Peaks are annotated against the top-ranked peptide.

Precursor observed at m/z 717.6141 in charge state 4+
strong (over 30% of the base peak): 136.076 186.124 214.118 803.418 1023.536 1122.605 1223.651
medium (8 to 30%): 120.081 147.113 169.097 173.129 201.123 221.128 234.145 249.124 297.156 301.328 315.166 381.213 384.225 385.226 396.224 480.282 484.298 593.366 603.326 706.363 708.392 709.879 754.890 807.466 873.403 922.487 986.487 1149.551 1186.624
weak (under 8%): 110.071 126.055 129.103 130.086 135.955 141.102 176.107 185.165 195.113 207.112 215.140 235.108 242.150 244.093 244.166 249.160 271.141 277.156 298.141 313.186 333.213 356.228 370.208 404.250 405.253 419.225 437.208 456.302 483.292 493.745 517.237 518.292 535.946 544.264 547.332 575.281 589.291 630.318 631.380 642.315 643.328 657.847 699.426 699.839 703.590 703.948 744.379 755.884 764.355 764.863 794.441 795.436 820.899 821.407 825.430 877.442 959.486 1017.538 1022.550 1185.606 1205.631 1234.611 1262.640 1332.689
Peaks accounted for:
| m/z | ion |
|---|---|
| 129.103 | y1-H2O |
| 130.086 | y1-NH3 |
| 136.076 | imm(Y) |
| 147.113 | y1 |
| 370.208 | y6-H2O++ |
| 437.208 | b8++ |
| 493.745 | b9++ |
| 517.237 | b5 |
| 535.946 | y14+++ |
| 575.281 | b10++ |
| 630.318 | b6 |
| 657.847 | y11++ |
| 706.363 | y12++ |
| 754.890 | y13++ |
| 803.418 | y14++ |
| 873.403 | b8 |
| 986.487 | b9 |
| 1017.538 | y8 |
| 1149.551 | b10 |
| 1262.640 | b11 |
Likeliest peptide: RDSSALQDLYIPPPPAEPYIPRDEK, 90%
PTMs: none; Formula: C129H199N33O41; Error: -8.0 ppm; Explained intensity: 20%; Cleavages seen: 11 of 24; Protein match: Connector enhancer of kinase suppressor of ras 2 (Cnksr2, Q80YA9); Measured neutral mass: 2866.427 Da

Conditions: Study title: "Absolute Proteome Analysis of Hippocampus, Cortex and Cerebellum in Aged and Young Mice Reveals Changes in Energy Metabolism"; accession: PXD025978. Biological source: Mus musculus. Sample conditions: strain: C57BL/10J; extract: SDS lysate, MED FASP LysC and trypsin digest. The sample was digested using trypsin. Acquisition: HCD on Q Exactive HF.